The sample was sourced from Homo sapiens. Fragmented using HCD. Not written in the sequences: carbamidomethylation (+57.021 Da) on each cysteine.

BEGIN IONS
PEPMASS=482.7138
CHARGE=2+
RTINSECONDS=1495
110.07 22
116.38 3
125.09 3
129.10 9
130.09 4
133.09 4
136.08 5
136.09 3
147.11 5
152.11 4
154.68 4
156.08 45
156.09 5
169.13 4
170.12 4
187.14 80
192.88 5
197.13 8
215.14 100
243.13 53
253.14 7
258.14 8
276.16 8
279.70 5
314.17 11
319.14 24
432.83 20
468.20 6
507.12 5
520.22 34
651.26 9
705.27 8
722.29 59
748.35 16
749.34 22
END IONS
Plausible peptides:
* LEAMSNYH (0.99)
Calculated monoisotopic mass: 963.4120 Da | Matched intensity: 60% | Neutral mass: 963.413 Da
Annotated peaks: 110.07 (H immonium) | 136.08 (Y immonium) | 156.08 (y1) | 215.14 (a2) | 243.13 (b2) | 314.17 (b3) | 319.14 (y2) | 520.22 (y4) | 651.26 (y5) | 705.27 (y6-NH3) | 722.29 (y6)